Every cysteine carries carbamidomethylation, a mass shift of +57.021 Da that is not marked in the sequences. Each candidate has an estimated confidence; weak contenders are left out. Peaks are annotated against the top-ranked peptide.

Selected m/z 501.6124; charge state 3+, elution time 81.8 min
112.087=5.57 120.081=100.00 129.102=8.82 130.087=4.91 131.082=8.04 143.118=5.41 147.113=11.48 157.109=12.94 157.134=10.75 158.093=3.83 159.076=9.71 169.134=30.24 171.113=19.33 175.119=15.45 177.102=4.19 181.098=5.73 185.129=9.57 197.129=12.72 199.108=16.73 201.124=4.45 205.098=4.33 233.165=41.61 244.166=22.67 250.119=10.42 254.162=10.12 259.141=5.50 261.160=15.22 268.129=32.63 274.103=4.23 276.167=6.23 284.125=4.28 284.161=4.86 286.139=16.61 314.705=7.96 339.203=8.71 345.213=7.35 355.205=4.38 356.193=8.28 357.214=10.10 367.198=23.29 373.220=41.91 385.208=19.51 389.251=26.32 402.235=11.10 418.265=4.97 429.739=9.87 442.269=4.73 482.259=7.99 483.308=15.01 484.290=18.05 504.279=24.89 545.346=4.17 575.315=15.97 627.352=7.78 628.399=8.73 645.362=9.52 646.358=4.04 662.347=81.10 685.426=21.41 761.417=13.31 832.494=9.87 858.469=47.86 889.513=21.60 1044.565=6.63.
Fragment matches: y1+ at 175.119 | y2+ at 276.167 | y3+ at 389.251 | y4+ at 504.279 | y5+ at 575.315 | y6+ at 662.347 | y7+ at 761.417 | y8+ at 858.469 | y8++ at 429.739 | y10+ at 1044.565 | b2+ at 261.160 | b6+ at 645.362 | y1-H2O+ at 157.109 | y1-NH3+ at 158.093 | y2-NH3+ at 259.141 | b6-H2O+ at 627.352 | a2+ at 233.165 | int(SA-CO) at 131.082 | int(SA) at 159.076 | int(VP-CO) at 169.134 | int(PT-H2O) at 181.098 | int(VP) at 197.129 | int(PT) at 199.108 | int(PTS-H2O) at 268.129 | int(SAD) at 274.103 | int(SVP) at 284.161 | int(PTS) at 286.139 | int(PTSV) at 385.208 | int(PTSVP) at 482.259 | imm(R-NH3) at 112.087 | imm(F) at 120.081
Proposed peptides: {"LFPTSVPVSADLTR": 0.99}
Mods: none; Elemental formula: C68H111N17O21; Matched intensity: 63%; Cleavages seen: 10 of 13; Taxon: Paracoccus denitrificans; Neutral mass: 1501.815 Da; Stretches of unproven order: L1-F2, P3-T4, S5-V6
Likely also present: LGFGPLTGIK/2 at m/z 501.80, with y1+ at 147.113 | b2+ at 171.113 | y4+ at 418.265 | y7+ at 685.426 | y8+ at 832.494 | y9+ at 889.513

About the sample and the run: The sample comes from Paracoccus denitrificans PD1222. Conditions of this sample: strain: PD1222; material: cells; time: mid-exponential phase; extract: SDS lysate, tryptic peptides (SP3). Protein cleavage by trypsin. Acquisition instrument: Q Exactive.